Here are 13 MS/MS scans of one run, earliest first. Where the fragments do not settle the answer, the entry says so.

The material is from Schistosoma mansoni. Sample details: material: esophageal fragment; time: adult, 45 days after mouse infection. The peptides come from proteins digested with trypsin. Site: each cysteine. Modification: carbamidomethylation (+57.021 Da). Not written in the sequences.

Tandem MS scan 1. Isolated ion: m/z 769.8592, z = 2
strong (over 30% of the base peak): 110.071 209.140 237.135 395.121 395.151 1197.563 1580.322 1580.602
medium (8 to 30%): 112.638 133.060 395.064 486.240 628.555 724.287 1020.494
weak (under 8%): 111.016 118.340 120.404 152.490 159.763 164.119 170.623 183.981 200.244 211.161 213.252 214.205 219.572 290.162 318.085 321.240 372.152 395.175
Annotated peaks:
1020.494 y8
372.152 b3
110.071 imm. H
Leading candidate: DQQFSQQQHQHK
Match probability: 55%
Precursor neutral mass: 1537.704 Da

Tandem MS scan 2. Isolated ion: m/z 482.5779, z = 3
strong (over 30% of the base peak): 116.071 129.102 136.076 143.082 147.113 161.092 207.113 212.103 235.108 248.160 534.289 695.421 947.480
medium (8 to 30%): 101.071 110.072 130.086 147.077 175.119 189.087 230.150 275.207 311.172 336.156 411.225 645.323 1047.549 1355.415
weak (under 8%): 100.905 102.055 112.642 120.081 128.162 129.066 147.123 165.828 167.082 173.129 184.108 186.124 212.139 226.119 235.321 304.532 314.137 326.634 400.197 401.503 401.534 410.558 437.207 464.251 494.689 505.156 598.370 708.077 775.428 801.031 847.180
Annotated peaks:
147.113 y1
275.207 y2
534.289 y5
775.428 y7
947.480 y9
189.087 b2
129.102 y1-H2O
130.086 y1-NH3
645.323 y6-NH3
161.092 a2
311.172 internal PNV
101.071 imm. Q
Leading candidate: STPNVGDLQGSDKK
Match probability: 90%
Chemical formula: C59H100N18O24
Calculated mass: 1444.7158 Da
Backbone bonds with an ion: 6 of 13
Species: Schistosoma mansoni
Precursor neutral mass: 1444.712 Da

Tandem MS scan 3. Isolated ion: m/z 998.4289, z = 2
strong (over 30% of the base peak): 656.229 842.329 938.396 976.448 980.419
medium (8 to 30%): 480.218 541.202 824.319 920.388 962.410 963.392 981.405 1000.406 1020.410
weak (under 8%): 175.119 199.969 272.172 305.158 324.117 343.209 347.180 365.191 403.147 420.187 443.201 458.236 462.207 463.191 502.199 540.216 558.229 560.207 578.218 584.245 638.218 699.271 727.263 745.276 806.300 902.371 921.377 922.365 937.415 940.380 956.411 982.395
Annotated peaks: no ion series assigned
Leading candidate: unidentified
Precursor neutral mass: 1994.843 Da

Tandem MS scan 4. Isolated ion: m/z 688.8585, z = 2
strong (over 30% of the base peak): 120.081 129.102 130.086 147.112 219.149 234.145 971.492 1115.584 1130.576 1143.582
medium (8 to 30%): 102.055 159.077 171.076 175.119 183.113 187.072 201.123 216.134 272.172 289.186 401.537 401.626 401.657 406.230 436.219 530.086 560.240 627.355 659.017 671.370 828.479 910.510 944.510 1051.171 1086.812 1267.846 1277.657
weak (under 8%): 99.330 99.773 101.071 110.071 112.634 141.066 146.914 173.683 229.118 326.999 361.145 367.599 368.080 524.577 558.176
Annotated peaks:
147.112 y1
234.145 y2
406.230 y4
944.510 y9
1130.576 y11
1277.657 y12
971.492 b9
1143.582 b11
129.102 y1-H2O
130.086 y1-NH3
216.134 y2-H2O
219.149 a2
1115.584 a11
141.066 internal AS-H2O
159.077 internal AS
187.072 internal GE
102.055 imm. E
120.081 imm. F
Leading candidate: VFGEARPVDTASK
Match probability: 80%
Precursor neutral mass: 1375.702 Da

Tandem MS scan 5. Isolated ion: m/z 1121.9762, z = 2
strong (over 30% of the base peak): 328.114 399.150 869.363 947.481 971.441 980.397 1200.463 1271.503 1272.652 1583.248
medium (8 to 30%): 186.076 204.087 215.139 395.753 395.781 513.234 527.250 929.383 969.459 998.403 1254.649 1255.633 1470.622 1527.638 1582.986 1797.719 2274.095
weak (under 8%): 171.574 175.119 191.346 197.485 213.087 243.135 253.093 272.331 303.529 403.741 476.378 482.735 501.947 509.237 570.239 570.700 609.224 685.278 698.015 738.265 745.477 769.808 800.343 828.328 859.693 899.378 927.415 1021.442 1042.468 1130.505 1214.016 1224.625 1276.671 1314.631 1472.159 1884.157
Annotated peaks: no ion series assigned
Leading candidate: none found
Precursor neutral mass: 2241.938 Da

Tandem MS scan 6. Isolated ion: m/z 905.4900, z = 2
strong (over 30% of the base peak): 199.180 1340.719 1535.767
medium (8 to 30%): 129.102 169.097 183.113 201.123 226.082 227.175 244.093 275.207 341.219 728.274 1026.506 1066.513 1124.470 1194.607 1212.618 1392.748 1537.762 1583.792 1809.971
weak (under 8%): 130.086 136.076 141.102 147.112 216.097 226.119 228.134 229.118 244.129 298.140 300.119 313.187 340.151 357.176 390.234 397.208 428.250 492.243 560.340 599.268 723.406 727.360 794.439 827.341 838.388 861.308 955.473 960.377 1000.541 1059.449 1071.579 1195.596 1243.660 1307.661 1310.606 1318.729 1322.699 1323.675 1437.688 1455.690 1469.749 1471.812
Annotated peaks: no ion series assigned
Leading candidate: not identified
Precursor neutral mass: 1808.965 Da

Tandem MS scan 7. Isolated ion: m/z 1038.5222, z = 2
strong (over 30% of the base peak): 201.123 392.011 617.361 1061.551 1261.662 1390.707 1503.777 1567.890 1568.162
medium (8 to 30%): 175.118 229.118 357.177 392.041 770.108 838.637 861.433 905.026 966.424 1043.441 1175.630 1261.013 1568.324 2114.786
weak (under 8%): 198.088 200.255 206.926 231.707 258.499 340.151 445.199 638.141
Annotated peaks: no ion series assigned
Leading candidate: unidentified
Precursor neutral mass: 2075.030 Da

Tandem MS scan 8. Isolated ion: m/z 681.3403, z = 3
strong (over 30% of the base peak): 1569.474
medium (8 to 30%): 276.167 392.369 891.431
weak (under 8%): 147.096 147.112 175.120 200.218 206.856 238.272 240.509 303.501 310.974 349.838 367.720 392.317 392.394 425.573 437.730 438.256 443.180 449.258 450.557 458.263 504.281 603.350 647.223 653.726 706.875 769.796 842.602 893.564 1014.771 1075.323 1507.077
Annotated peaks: no ion series assigned
Leading candidate: no peptide assigned
Precursor neutral mass: 2040.999 Da

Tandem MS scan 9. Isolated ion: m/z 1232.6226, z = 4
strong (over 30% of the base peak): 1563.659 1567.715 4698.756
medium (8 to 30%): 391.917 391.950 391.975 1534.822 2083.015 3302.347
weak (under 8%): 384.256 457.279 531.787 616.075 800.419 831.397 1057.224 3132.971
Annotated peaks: no ion series assigned
Leading candidate: not identified
Precursor neutral mass: 4926.461 Da

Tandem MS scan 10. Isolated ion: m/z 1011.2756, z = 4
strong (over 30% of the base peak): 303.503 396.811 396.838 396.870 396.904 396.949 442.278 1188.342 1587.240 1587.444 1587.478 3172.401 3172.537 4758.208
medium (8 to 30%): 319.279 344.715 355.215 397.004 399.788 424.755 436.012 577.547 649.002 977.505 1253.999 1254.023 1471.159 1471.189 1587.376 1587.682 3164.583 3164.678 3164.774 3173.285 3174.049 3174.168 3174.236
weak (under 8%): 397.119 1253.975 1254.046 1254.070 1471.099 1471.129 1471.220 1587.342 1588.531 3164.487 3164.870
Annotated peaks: no ion series assigned
Leading candidate: not identified
Precursor neutral mass: 4041.073 Da

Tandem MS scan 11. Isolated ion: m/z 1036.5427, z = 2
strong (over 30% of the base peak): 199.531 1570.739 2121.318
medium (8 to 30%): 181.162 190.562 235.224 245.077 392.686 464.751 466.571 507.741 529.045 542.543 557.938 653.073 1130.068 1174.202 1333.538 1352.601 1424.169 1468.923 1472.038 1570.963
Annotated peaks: no ion series assigned
Leading candidate: no confident match
Precursor neutral mass: 2071.071 Da

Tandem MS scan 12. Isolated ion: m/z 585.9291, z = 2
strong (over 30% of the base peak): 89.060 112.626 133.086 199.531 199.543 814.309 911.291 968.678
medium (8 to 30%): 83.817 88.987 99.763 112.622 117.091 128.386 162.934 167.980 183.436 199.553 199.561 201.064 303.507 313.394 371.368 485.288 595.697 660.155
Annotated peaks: no ion series assigned
Leading candidate: not identified
Precursor neutral mass: 1169.844 Da

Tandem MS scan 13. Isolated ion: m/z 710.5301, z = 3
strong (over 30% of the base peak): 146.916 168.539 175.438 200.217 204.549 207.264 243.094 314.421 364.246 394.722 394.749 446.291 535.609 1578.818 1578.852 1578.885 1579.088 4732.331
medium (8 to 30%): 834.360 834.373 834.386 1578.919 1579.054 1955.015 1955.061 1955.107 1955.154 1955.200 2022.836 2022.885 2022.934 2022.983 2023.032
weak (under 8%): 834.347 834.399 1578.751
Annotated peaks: no ion series assigned
Leading candidate: no reliable match
Precursor neutral mass: 2128.568 Da